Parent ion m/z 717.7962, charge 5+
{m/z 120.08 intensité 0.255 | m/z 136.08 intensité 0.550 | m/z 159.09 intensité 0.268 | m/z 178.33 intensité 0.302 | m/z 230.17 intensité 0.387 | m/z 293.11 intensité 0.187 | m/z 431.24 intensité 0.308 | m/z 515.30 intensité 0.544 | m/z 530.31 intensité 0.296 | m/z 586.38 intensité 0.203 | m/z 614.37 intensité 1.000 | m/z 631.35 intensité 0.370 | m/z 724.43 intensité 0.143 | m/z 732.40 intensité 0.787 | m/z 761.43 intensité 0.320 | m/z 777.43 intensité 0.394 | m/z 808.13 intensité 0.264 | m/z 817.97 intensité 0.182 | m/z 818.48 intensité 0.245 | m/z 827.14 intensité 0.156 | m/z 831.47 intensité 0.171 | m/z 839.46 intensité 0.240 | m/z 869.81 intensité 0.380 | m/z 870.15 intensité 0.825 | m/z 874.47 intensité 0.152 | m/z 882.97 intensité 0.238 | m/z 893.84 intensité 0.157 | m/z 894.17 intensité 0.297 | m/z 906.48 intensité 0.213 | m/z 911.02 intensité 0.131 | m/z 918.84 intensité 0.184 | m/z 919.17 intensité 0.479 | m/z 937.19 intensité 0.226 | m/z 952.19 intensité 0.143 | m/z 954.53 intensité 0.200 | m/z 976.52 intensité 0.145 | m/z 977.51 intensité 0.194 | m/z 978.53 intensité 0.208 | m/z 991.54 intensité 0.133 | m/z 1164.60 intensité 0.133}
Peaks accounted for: 431.24 (y3) | 530.31 (y4) | 631.35 (y5) | 732.40 (y6) | 831.47 (y7) | 978.53 (y8) | 1164.60 (y10) | 761.43 (y11^2) | 817.97 (y12^2) | 911.02 (y13^2) | 954.53 (y14^2) | 870.15 (y18^3) | 893.84 (y19^3) | 515.30 (b3) | 614.37 (b4) | 777.43 (b5) | 906.48 (b6) | 977.51 (b7) | 724.43 (b9^2) | 839.46 (b11^2) | 882.97 (b12^2) | 869.81 (b17^3) | 918.84 (b18^3) | 586.38 (a4) | 293.11 (int YE) | 120.08 (immonium F) | 136.08 (immonium Y) | 159.09 (immonium W) | 230.17 (tag ion) | 818.48 (y12^2+i) | 894.17 (y19^3+i) | 919.17 (b18^3+i)
Shortlist:
  [+229.1629]-EVGVYEALK[+229.1629]DDSWLK[+229.1629]GEFVTTVQQR [confident, 99%]
Modified residues: a TMT 6/10/11-plex tag on the N-terminus, a TMT 6/10/11-plex tag on K9 and a TMT 6/10/11-plex tag on K15; Chemical formula: C154[13C]12H261N36[15N]3O48; Error: -1.4 ppm; Neutral mass: 3583.945 Da; Order not shown by the fragments: E1-G3, L8-K9, G16-E17, Q23-R25

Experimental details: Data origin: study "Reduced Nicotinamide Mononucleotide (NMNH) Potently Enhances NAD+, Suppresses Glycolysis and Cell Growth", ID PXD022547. Origin (species): Homo sapiens. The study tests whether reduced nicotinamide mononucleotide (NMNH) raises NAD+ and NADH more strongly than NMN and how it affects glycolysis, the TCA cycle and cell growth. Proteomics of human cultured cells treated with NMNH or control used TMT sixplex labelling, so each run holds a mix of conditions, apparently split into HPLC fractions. The digest was prepared with trypsin. Mass spectrometer: Orbitrap Fusion Lumos. Fragmentation method: HCD.